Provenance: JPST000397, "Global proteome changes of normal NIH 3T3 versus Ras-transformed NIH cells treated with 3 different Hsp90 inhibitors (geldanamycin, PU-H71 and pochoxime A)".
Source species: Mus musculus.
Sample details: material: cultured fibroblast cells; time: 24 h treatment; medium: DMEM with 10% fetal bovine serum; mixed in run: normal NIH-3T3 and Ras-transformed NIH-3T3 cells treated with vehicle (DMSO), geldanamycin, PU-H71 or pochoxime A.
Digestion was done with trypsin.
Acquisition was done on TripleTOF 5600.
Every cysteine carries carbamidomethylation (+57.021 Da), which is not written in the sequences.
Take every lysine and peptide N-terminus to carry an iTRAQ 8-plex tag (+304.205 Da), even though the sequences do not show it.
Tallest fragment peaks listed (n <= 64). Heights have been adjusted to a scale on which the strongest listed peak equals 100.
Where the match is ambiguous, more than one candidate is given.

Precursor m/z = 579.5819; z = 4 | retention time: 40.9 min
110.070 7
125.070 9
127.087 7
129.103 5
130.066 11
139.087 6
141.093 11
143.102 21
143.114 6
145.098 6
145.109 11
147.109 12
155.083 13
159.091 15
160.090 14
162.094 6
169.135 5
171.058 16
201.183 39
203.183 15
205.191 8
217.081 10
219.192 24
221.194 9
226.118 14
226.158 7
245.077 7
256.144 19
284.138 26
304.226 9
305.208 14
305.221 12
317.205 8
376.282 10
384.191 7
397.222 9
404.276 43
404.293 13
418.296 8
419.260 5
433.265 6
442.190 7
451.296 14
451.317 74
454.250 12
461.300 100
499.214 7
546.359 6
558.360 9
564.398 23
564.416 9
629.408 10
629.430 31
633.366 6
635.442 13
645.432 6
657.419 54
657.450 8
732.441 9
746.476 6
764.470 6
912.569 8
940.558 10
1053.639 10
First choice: VGPVPWLGPQTDEAIK
Posterior probability: 99%
Chemical formula: C93[13C]14H171N25[15N]2O29
Stretches of unproven order: P5-W6, G8-D12
Fragment assignments: y1 451.317, y2 564.398, y3 635.442, y4 764.470, b1 404.276, b2 461.300, b3 558.360, b4 657.419, b6 940.558, b7 1053.639, y4-H2O 746.476, a1 376.282, a4 629.430, int(PWL) 397.222, int(PQTD) 442.190, immonium W 159.091